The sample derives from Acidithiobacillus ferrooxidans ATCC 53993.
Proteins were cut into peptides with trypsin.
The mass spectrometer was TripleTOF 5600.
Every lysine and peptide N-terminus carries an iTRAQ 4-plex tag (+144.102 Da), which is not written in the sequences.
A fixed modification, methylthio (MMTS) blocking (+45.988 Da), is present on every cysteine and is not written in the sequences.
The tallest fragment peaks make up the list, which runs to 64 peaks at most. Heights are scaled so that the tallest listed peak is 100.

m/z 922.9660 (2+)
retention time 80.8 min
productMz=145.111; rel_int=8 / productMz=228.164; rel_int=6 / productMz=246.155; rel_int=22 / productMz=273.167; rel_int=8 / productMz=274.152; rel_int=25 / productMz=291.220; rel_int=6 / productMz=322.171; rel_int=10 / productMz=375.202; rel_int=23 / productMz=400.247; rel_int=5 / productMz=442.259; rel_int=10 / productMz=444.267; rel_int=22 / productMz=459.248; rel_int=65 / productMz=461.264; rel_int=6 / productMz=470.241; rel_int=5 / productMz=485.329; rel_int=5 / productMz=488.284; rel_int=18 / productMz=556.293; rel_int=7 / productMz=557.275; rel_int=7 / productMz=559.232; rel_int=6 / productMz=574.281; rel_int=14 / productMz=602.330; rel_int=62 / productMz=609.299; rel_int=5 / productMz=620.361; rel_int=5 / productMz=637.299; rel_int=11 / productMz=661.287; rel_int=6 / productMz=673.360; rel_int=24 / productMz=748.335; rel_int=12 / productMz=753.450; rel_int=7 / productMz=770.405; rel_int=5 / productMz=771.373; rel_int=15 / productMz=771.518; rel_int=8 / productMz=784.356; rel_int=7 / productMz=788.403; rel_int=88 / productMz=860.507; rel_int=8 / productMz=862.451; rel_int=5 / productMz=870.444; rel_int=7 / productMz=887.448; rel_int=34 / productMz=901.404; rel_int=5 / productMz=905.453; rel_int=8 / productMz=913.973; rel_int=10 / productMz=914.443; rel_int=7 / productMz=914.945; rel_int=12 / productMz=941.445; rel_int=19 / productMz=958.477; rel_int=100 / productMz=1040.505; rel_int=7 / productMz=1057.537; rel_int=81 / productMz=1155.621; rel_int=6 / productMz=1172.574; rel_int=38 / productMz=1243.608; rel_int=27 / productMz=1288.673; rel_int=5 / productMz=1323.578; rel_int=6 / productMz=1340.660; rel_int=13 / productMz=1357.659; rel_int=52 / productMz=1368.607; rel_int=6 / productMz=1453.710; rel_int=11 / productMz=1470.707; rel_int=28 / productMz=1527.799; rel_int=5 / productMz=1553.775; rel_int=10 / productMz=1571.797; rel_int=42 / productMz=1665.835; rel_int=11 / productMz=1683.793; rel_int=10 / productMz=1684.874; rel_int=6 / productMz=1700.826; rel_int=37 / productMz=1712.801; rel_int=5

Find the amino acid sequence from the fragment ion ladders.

Converting the precursor at m/z 922.9660 (2+) to neutral mass gives 1843.917 Da.

y ladder, starting at 19.018 for water plus a proton, read from the C-terminus:
y? 459.248: +440.230 = residues left unassigned
y? 574.281: +115.033 = D
y? 748.335: +174.054 = maybe S + S
y? 958.477: +210.142 = tentatively L/I + P, order unknown
y? 1057.537: +99.060 = V
y? 1172.574: +115.037 = D
y? 1243.608: +71.034 = A
y? 1357.659: +114.051 = N
y? 1571.797: +214.138 = tentatively L/I + T, order unknown
Delta (MH+ - last y): 273.13 = E with the terminal +144.10

b series, read from the N-terminus, beginning at a proton (1.007):
b1 274.152: +273.145 = E with the terminal +144.10
b2 375.202: +101.050 = T
b3 488.284: +113.082 = L/I
b4 602.330: +114.046 = N
b5 673.360: +71.030 = A
b6 788.403: +115.043 = D

So far the sequence reads ETLNADV[210.142 Da][174.054 Da]D[440.230 Da], with masses in place of the unread parts. Leu and Ile weigh the same, so both are written L.

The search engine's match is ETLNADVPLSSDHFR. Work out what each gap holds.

210.142 = PL (calculated 210.137)
174.054 = SS (calculated 174.064)
440.230 = HFR (calculated 440.228)
Calculated mass 1843.919 Da; observed 1843.917 Da.

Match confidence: confident
Labelled peaks: 958.48 (y8); 788.40 (b6); 1057.54 (y9); 459.25 (y3); 602.33 (b4); 1357.66 (y12); 1571.80 (y14); 1172.57 (y10); 887.45 (b7); 1470.71 (y13); 1243.61 (y11); 274.15 (b1); 673.36 (b5); 375.20 (b2); 246.16 (a1); 941.45 (y8-NH3); 488.28 (b3); 771.37 (b6-NH3); 574.28 (y4); 914.95 (precursor-NH3++ iso1); 748.34 (y6); 1453.71 (y13-NH3); 637.30 (internal PLSSDH); 1553.78 (y14-H2O); 913.97 (precursor-H2O++); 145.11 (cleaved tag); 870.44 (b7-NH3); 1040.51 (y9-NH3); 914.44 (precursor-NH3++)